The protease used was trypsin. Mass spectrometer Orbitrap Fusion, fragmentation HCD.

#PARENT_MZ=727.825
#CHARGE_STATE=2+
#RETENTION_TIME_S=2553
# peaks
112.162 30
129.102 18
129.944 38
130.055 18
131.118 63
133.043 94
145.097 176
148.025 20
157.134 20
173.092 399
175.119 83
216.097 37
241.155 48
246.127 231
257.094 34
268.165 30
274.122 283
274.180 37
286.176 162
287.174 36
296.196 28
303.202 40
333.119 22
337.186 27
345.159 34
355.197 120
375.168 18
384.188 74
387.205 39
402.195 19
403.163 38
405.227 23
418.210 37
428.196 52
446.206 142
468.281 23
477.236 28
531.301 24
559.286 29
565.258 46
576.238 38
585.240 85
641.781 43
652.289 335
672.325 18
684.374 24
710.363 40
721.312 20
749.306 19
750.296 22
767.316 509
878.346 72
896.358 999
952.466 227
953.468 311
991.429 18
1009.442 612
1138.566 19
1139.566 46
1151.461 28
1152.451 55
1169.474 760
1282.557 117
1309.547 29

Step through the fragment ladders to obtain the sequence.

In neutral form, the 2+ precursor at m/z 727.825 has a mass of 1453.635 Da.

Stepping through the y ions from the C-terminus, beginning from water plus a proton (19.018):
y1 175.119: +156.101 = R
y3 405.227: +230.108 = perhaps E + T, or M + V (order unknown)
y4 565.258: +160.031 = C(+57.02)
y5 652.289: +87.031 = S
y6 767.316: +115.027 = a mass that would fit D
y7 896.358: +129.042 = E
y8 1009.442: +113.084 = L/I
y9 1169.474: +160.032 = C(+57.02)
y10 1282.557: +113.083 = L/I
How far from the last y ion to MH+? 172.09 = perhaps A + T (order unknown)

Reading the b ions from the N-terminus, with a proton (1.007) as the start:
b2 173.092: +172.085 = perhaps A + T (order unknown)
b3 286.176: +113.084 = L/I
b4 446.206: +160.030 = C(+57.02)
b5 559.286: +113.080 = L/I

So far the sequence reads [gap 172.085]LC[+57.0215]LE[gap 115.027]SC[+57.0215][gap 230.108]R, with masses in place of the unread parts. Each L may be isoleucine.

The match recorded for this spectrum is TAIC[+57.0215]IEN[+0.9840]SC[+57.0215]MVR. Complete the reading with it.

TA accounts for the 172.085 gap (calc. 172.085).
N[+0.9840] accounts for the 115.027 gap (calc. 115.027).
MV accounts for the 230.108 gap (calc. 230.109).
Peptide mass: 1453.636 Da (calculated).

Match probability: 99%
Fragment assignments: [(133.04, "immonium C(cam)"), (145.10, "a2"), (173.09, "b2"), (175.12, "y1"), (246.13, "int(IC[+57.0215]-28)"), (268.17, "b3-18"), (274.12, "int(IC[+57.0215])"), (286.18, "b3"), (345.16, "int(AIC[+57.0215])"), (387.21, "int(IC[+57.0215]I)"), (403.16, "int(C[+57.0215]IE)"), (405.23, "y3"), (418.21, "a4"), (428.20, "b4-18"), (446.21, "b4"), (559.29, "b5"), (565.26, "y4"), (576.24, "y9-18^2"), (585.24, "y9^2"), (641.78, "y10^2"), (652.29, "y5"), (749.31, "y6-18"), (750.30, "y6-17"), (767.32, "y6"), (878.35, "y7-18"), (896.36, "y7"), (991.43, "y8-18"), (1009.44, "y8"), (1151.46, "y9-18"), (1152.45, "y9-17"), (1169.47, "y9"), (1282.56, "y10")]